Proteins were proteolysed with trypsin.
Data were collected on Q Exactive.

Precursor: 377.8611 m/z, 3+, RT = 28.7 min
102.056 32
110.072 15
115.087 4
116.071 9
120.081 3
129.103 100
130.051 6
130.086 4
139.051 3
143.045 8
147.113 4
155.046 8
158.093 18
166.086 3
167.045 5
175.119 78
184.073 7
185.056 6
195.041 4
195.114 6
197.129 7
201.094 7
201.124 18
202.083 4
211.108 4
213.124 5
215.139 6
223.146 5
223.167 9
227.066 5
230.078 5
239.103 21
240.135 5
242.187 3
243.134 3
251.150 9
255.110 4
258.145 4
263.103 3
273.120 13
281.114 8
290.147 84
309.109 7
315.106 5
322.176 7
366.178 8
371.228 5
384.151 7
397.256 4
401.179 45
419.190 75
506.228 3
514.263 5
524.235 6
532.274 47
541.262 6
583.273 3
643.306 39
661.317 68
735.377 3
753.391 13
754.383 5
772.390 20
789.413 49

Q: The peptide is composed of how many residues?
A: It contains 9 residues.

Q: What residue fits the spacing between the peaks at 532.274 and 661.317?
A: Subtraction gives 129.043, which matches the residue mass of glutamate (E) (129.043).

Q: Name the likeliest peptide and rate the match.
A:
1) NDLKELEDR - 0.99

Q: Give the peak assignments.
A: E immonium = 102.056, y1-NH3 = 158.093, y1 = 175.119, y3-H2O++ = 201.094, a2 = 202.083, internal EL-CO = 215.139, b2 = 230.078, internal KE-H2O = 240.135, internal LK = 242.187, internal EL = 243.134, internal KE = 258.145, y2-NH3 = 273.120, y2 = 290.147, internal LKE = 371.228, y3-H2O = 401.179, y3 = 419.190, y4-H2O = 514.263, y4 = 532.274, b5-NH3 = 583.273, y5-H2O = 643.306, y5 = 661.317, y6-NH3 = 772.390, y6 = 789.413

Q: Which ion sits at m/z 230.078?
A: Ion: b2. m/z: 230.078. Corresponds to the first 2 residues (ND), charge 1+.

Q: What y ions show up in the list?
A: y1, y2, y3, y4, y5 and y6.

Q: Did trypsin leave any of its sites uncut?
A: 1: after K4.

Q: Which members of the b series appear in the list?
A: b2.